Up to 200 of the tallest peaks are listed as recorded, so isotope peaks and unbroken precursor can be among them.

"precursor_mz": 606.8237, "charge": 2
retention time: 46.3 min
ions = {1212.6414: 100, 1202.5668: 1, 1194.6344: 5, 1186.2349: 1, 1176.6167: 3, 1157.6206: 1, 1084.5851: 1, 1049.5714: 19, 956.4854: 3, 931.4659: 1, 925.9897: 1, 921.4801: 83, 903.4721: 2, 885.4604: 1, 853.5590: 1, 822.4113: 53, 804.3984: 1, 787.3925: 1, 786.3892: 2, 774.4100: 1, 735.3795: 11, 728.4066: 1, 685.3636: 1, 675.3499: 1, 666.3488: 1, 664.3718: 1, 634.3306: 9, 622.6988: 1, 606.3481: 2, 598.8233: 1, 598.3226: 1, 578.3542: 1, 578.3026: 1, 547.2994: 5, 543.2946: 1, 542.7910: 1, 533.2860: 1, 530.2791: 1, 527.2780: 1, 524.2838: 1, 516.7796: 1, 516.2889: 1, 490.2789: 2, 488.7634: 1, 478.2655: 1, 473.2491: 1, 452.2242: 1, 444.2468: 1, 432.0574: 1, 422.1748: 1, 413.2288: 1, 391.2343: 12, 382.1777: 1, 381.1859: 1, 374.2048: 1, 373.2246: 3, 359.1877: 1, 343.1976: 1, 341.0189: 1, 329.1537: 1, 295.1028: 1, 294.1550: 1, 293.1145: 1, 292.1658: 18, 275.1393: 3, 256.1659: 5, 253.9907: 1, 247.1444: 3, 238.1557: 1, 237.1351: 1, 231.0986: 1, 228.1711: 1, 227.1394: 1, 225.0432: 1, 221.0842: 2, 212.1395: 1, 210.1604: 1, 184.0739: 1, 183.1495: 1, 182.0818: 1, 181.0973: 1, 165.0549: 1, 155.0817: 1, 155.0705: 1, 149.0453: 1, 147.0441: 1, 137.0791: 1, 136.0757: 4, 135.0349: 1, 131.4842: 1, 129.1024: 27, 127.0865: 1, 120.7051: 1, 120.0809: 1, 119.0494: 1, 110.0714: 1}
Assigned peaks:
m/z 490.28: y4
m/z 547.30: y5
m/z 634.33: y6
m/z 735.38: y7
m/z 822.41: y8
m/z 921.48: y9
m/z 1049.57: y10
m/z 292.17: b2
m/z 391.23: b3
m/z 478.27: b4
m/z 666.35: b6
m/z 488.76: b9^2
m/z 524.28: b10^2
m/z 473.25: y4-17
m/z 359.19: y7-18^2
m/z 804.40: y8-18
m/z 903.47: y9-18
m/z 516.29: y10-18^2
m/z 516.78: y10-17^2
m/z 275.14: b2-17
m/z 373.22: b3-18
m/z 374.20: b3-17
m/z 1212.64: prec
m/z 127.09: GP-28 internal
m/z 155.08: GP internal
m/z 228.17: KV internal
m/z 120.08: Imm-F
m/z 136.08: Imm-Y
m/z 137.08: Imm-Y M+1
Candidates:
  YKVSTSGPRAF (99%)
PTMs: none | Molecular formula: C55H85N15O16 | Calculated mass: 1211.6299 Da | Mass error: +2.5 ppm | Backbone bonds with an ion: 9 of 10 | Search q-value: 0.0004 | Species: Homo sapiens | Observed mass: 1211.633 Da | Residues the ladder does not order: P8-R9

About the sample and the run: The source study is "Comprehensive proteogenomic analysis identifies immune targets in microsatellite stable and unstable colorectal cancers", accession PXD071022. Species of origin: Homo sapiens. Conditions of this sample: material: primary tumor tissue (colon); clinical group: colorectal adenocarcinoma; extract: HLA class I peptides (W6/32 immunoprecipitation). Digestion enzyme: none used. Tandem mass spectra were obtained on Orbitrap Ascend.